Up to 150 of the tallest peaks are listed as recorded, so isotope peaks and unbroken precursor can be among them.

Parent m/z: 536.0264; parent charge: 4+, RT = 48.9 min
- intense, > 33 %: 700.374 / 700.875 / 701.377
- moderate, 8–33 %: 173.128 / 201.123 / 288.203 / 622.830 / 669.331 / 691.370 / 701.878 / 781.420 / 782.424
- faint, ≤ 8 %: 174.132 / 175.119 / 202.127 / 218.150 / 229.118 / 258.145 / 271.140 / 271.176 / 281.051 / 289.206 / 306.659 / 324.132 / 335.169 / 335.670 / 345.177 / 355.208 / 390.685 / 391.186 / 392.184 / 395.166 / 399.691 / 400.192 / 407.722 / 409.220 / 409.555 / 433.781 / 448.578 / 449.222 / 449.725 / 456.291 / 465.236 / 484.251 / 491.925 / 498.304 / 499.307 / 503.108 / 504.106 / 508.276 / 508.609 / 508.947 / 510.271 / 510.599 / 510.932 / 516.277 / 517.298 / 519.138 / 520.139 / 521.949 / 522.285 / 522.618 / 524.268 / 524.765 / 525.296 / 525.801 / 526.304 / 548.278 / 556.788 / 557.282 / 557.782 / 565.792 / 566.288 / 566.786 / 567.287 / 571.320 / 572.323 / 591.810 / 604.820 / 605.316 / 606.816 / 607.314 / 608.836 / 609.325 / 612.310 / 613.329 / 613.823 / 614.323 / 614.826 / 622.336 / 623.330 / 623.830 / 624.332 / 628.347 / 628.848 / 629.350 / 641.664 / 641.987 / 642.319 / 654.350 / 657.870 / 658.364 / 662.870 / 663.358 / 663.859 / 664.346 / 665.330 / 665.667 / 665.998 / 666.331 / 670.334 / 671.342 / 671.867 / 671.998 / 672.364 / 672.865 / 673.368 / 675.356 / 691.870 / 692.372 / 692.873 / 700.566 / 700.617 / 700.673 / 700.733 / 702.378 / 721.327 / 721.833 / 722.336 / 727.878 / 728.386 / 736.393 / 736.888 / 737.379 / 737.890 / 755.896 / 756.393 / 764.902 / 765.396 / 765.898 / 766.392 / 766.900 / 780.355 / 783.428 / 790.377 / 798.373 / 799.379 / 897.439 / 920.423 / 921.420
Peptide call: RVSIDKDN[Deamidated]TTIVEGAGEHAK
Estimated confidence: highly likely, 85%
Next best: another sequence or form (less likely, 15%)
Mods: deamidation on N8
Chemical formula: C89H149N27O34
Share of listed intensity explained: 26%
Measured neutral mass: 2140.076 Da
Order not fixed by the main ion series: R1-I4
Matched peaks: 622.830 b11^2+; 669.331 y7; 201.123 y2-NH3; 623.330 b11^2+ M+1; 672.364 b12^2+; 571.320 b5; 390.685 y8-H2O^2+; 798.373 y8; 613.823 b11-H2O^2+; 672.865 b12^2+ M+1; 335.169 y7^2+; 765.396 b14^2+; 670.334 y7 M+1; 557.282 b10-H2O^2+; 765.898 b14^2+ M+1; 566.288 b10^2+; 449.222 y9^2+; 614.323 b11-H2O^2+ M+1; 663.358 b12-H2O^2+; 399.691 y8^2+; 623.830 b11^2+ M+2; 799.379 y8 M+1; 612.310 y6; 391.186 y8-H2O^2+ M+1; 572.323 b5 M+1; 641.987 b18^3+; 736.888 b13^2+; 449.725 y9^2+ M+1; 665.667 b19^3+; 557.782 b10-H2O^2+ M+1; 335.670 y7^2+ M+1; 566.786 b10^2+ M+1; 721.833 y14^2+; 510.599 b14^3+; 448.578 b12^3+; 663.859 b12-H2O^2+ M+1; 510.932 b14^3+ M+1; 524.268 y15^3+; 306.659 y6^2+; 673.368 b12^2+ M+2; 456.291 b4; 780.355 y8-H2O; 642.319 b18^3+ M+1; 897.439 y9; 756.393 b14-H2O^2+; 355.208 y3; 400.192 y8^2+ M+1; 606.816 y12^2+; 665.998 b19^3+ M+1; 671.342 y7 M+2; 624.332 b11^2+ M+3; 722.336 y14^2+ M+1; 666.331 b19^3+ M+2; 324.132 internal GEH; 407.722 b7^2+; 728.386 b13-H2O^2+ M+1; 465.236 b8^2+; 271.140 y5^2+; 727.878 b13-H2O^2+; 395.166 internal AGEH; 567.287 b10^2+ M+2; 484.251 y4; 614.826 b11-H2O^2+ M+2; 607.314 y12^2+ M+1; 218.150 y2; 202.127 y2-NH3 M+1

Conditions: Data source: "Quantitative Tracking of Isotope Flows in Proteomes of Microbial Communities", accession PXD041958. Sample conditions: organism: acid mine drainage microbial community; material: biofilm; time: time point 0; setting: laboratory bioreactor, 40 °C, aerobic. Proteolytic enzyme: trypsin. MS instrument: LTQ Orbitrap Velos | fragmentation: CID.